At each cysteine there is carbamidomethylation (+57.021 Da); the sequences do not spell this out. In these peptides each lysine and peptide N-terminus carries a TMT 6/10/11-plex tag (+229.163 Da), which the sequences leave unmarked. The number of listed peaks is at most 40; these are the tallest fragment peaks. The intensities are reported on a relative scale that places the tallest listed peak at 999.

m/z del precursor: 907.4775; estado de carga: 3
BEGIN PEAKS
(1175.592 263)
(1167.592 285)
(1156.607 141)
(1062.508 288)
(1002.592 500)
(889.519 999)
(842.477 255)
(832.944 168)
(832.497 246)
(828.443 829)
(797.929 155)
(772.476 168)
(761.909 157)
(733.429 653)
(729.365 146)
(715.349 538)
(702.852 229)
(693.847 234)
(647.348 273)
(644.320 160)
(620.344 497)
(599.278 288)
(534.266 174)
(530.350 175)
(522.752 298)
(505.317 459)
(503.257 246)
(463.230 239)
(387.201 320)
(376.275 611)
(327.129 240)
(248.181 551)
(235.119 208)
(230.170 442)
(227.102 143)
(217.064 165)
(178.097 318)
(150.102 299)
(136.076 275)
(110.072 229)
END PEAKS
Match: NANDAISM[Oxidation]IQTADGALGVIDEK, 99%
Modifications: oxidation on M8; Calculated mass: 2719.4104 Da; Matched intensity: 47%; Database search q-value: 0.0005; Protein match: Flagellin (DQK91_13345, A0A6P1ZGJ6); Protein's organism: Oceanidesulfovibrio marinus; Observed mass: 2719.411 Da
Peaks accounted for:
889.519	y6
828.443	b6
733.429	y4
376.275	y1
715.349	b5
620.344	y3
505.317	y2
230.170	intact tag
1062.508	b8
1175.592	b9
832.497	y5
644.320	b4

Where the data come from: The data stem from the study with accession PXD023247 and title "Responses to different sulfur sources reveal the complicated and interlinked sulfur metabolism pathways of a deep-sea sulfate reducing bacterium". Organism: Oceanidesulfovibrio marinus. A sulfate-reducing bacterium isolated from deep-sea cold seep sediment was grown in sulfate-reducing medium with different added sulfur sources (sulfate, thiosulfate, sulfite, sulfide) or incubated in situ at a cold seep versus the laboratory, and its proteome was compared by TMT-labelled quantitative proteomics. The runs are high-pH reverse-phase fractions of a pooled TMT-labelled peptide mixture. Sample details: run type: fraction series; strain: CS1; material: cells. Enzyme: trypsin. The fragmentation method was HCD, and the measurements were made on Q Exactive Plus.